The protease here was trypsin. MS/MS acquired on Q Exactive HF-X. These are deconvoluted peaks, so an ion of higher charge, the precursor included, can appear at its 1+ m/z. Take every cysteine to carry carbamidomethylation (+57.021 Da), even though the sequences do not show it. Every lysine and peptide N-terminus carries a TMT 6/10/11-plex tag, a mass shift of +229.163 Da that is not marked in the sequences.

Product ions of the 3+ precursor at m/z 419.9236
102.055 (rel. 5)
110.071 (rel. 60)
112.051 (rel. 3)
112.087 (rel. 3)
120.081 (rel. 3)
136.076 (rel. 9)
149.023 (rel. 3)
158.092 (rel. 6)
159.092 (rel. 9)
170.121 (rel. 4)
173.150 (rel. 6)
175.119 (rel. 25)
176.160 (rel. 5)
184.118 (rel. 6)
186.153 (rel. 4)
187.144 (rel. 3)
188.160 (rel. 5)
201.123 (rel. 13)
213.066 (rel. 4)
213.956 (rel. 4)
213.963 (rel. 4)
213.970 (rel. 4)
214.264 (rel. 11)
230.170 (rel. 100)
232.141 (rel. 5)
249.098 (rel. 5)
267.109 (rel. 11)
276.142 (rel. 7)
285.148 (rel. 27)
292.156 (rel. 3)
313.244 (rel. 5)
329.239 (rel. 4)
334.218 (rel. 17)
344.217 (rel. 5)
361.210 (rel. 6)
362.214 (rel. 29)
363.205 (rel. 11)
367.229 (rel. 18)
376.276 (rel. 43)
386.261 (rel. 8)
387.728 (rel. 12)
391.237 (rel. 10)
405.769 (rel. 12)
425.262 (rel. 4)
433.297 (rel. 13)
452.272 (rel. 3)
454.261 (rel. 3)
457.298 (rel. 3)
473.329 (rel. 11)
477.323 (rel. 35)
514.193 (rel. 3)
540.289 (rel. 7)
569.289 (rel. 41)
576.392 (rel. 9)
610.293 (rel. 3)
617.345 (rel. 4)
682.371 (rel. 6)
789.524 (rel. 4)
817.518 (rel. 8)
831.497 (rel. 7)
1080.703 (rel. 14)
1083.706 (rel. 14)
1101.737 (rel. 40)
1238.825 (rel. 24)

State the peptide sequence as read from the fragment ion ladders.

The 3+ precursor ion, m/z 419.9236, has neutral mass 1256.749 Da.

The y series is read from the C-terminus and starts from water plus a proton (19.018):
y1 376.276: +357.258 = K(+229.16)
y2 477.323: +101.047 = T
y3 576.392: +99.069 = V
Going from the last y ion to the whole peptide (MH+): 681.36 = a gap, left open

In the b series, reading runs from the N-terminus and begins at a proton (1.007):
b1 367.229: +366.222 = H with the terminal +229.16
b2 454.261: +87.032 = S
b3 569.289: +115.028 = D
b4 682.371: +113.082 = L/I
From the final b ion to the whole peptide (MH+ minus water): 557.37 = a gap, left open

HSDLVTK, calculated mass 1256.749 Da, is the peptide that was matched. The mass differences alone cannot distinguish L from I.

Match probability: 98%
Peaks accounted for: 110.07 (Imm-H), 184.12 (b1^2+), 230.17 (tag ion), 276.14 (b3-18^2+), 285.15 (b3^2+), 367.23 (b1), 376.28 (y1), 454.26 (b2), 477.32 (y2), 569.29 (b3), 576.39 (y3), 682.37 (b4)